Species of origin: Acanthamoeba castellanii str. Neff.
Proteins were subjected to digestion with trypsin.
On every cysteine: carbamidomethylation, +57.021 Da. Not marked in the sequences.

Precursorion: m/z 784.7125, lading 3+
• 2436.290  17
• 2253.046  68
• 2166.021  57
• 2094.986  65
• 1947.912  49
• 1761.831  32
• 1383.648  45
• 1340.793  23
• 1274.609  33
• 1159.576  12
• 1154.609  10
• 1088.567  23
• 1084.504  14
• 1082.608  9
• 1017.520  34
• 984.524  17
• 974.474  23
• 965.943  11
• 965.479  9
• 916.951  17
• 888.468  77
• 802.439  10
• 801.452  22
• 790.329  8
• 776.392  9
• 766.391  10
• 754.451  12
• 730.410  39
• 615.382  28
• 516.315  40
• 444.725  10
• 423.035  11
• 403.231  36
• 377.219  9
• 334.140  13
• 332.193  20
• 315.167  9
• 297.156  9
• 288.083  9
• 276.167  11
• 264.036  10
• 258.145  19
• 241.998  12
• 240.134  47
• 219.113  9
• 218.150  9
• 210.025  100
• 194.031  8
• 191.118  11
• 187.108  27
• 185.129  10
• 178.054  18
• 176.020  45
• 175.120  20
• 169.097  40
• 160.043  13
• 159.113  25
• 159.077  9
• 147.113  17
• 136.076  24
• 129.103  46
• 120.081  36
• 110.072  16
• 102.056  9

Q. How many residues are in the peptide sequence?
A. Residues: 23.

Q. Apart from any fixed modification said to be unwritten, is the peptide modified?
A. No modifications to list.

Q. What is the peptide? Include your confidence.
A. VSAFDATEEKDAAESADVLANAK, 0.99

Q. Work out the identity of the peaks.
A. 147.113 -> y1 | 218.150 -> y2 | 332.193 -> y3 | 403.231 -> y4 | 516.315 -> y5 | 615.382 -> y6 | 730.410 -> y7 | 801.452 -> y8 | 1017.520 -> y10 | 1088.567 -> y11 | 766.391 -> y15^2 | 916.951 -> y18^2 | 1947.912 -> y19 | 2094.986 -> y20 | 2166.021 -> y21 | 2253.046 -> y22 | 187.108 -> b2 | 258.145 -> b3 | 129.103 -> y1-H2O | 315.167 -> y3-NH3 | 965.943 -> y19-NH3^2 | 169.097 -> b2-H2O | 240.134 -> b3-H2O | 159.113 -> a2 | 159.077 -> int SA | 185.129 -> int LA | 191.118 -> int AF-CO | 219.113 -> int AF | 334.140 -> int AFD | 102.056 -> E immonium | 120.081 -> F immonium

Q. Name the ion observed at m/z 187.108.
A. The peak at m/z 187.108 is assigned to b2, which represents the first 2 residues (VS), charge 1+.

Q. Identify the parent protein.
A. Uncharacterized protein (ACA1_352500, L8GWD2), residues 316 to 338.